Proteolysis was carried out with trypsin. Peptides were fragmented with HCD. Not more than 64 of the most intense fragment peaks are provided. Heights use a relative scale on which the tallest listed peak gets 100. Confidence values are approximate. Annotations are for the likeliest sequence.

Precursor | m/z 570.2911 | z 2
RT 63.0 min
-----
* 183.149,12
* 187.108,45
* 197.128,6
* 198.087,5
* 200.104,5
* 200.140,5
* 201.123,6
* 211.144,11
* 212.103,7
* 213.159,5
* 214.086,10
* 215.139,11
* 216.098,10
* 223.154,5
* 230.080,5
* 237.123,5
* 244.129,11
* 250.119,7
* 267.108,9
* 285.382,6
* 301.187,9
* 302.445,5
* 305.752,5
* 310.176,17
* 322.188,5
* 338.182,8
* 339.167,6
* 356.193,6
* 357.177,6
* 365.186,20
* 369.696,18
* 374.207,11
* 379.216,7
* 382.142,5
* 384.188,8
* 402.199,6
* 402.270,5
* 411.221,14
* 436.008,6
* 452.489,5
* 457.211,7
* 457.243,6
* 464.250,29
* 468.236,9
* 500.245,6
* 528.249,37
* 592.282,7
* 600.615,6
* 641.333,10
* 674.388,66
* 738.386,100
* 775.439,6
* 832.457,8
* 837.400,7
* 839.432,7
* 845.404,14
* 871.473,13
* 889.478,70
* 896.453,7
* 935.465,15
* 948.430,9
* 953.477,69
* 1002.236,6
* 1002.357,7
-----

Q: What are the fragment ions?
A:
365.186  y(3) +M(+15.99)AK
528.249  y(4) +Y
641.333  y(5) +I
738.386  y(6) +P
369.696  y(6)^2
839.432  y(7) +T
896.453  y(8) +G
953.477  y(9) +G
187.108  b(2) +SV
244.129  b(3) +G
402.199  b(5) +GT
200.140  y(2)-18
201.123  y(2)-17
301.187  y(3)-64
464.250  y(4)-64
674.388  y(6)-64
775.439  y(7)-64
832.457  y(8)-64
889.478  y(9)-64
935.465  y(9)-18
468.236  y(9)-18^2
384.188  b(5)-18
183.149  int PI-28
198.087  int GGT-18
211.144  int PI
216.098  int GGT
374.207  int PIY
382.142  int YM(+15.99)A
592.282  int PIYM(+15.99)A

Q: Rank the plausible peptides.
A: SVGGTPIYM(+15.99)AK, high

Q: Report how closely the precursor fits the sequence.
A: Expected m/z 570.2919; deviation -1.4 ppm.

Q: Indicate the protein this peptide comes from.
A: Glutamate-1-semialdehyde 2,1-aminomutase (hemL, Q8KAQ7), residues 31 to 41.